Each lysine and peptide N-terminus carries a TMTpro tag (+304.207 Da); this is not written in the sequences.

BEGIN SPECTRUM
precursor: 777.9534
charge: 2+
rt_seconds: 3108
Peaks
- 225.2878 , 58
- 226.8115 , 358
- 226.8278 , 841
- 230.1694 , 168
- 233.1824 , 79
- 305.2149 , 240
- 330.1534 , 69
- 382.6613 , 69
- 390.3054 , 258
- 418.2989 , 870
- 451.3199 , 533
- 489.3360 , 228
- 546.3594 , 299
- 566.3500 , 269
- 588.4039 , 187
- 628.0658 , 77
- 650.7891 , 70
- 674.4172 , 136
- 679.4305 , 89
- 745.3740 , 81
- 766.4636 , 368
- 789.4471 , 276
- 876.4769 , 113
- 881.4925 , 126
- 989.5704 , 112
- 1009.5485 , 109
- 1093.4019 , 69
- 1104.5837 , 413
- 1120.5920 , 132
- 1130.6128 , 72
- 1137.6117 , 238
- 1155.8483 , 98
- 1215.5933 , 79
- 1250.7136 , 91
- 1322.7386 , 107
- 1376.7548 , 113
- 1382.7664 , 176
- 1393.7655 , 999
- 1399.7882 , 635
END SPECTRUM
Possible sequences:
1. IQQDSLDK	99%
Modified residues: only the fixed ones
Theoretical neutral mass: 1553.8910 Da
Mass error: +0.8 ppm
Bonds covered: 7 of 7
Annotated peaks:
418.2989  b1
451.3199  y1
1104.5837  b7
766.4636  y4
546.3594  b2
789.4471  b4
566.3500  y2
390.3054  a1
305.2149  whole tag
1137.6117  y7
674.4172  b3
1120.5920  y7-NH3
881.4925  y5
876.4769  b5
989.5704  b6
1009.5485  y6
679.4305  y3

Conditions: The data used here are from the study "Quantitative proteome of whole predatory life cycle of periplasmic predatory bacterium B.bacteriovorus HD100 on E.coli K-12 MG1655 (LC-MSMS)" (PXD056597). Biological source: Bdellovibrio bacteriovorus HD100. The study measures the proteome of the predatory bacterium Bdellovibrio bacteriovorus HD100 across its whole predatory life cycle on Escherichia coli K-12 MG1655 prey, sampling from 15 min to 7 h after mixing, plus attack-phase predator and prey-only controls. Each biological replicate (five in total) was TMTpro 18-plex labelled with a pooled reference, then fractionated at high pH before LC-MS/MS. Sample conditions: strain: HD100 and K-12 MG1655; material: cell pellet; genotype: wild type; medium: Ca/HEPES buffer. Protease: trypsin. The instrument was Orbitrap Fusion Lumos.